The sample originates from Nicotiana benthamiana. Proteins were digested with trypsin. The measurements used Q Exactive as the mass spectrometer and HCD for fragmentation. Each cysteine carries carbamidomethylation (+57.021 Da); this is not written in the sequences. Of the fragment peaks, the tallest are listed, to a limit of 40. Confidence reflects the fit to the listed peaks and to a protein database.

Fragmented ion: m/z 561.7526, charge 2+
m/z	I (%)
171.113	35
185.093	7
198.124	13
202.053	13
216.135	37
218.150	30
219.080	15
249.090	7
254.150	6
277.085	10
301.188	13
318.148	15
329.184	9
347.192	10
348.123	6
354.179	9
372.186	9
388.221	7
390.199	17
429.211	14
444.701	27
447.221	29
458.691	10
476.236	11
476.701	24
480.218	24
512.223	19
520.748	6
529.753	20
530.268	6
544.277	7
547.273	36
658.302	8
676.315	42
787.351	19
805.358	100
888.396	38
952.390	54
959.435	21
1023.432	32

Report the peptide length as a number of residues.
10 amino acid residues.

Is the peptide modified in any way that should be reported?
Yes, it is modified: oxidation on M3.

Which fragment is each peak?
b2 (171.113) | y2 (218.150) | internal-AM[Oxidation] (219.080) | internal-M[Oxidation]E-CO (249.090) | b3-CH4SO (254.150) | internal-M[Oxidation]E (277.085) | b3 (318.148) | y3-H2O (329.184) | y3 (347.192) | internal-AM[Oxidation]E (348.123) | y8-CH4SO++ (444.701) | y4 (476.236) | y8++ (476.701) | y9-CH4SO++ (480.218) | y9++ (512.223) | p-CH4SO++ (529.753) | y5 (547.273) | y6-H2O (658.302) | y6 (676.315) | y7-H2O (787.351) | y7 (805.358) | y8-CH4SO (888.396) | y8 (952.390) | y9-CH4SO (959.435) | y9 (1023.432)

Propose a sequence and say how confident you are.
VAM[Oxidation]EEAEEAK (almost certain)

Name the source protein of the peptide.
WEB family protein At5g55860 (LOC104236459, A0A1U7XP09, Nicotiana sylvestris), residues 438 to 447; the same sequence is also encoded elsewhere (other genes: 1).

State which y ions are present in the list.
y2, y3, y4, y5, y6, y7, y8 and y9.

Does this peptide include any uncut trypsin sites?
No.

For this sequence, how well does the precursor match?
Calculated m/z 561.7528 implies an error of -0.4 ppm.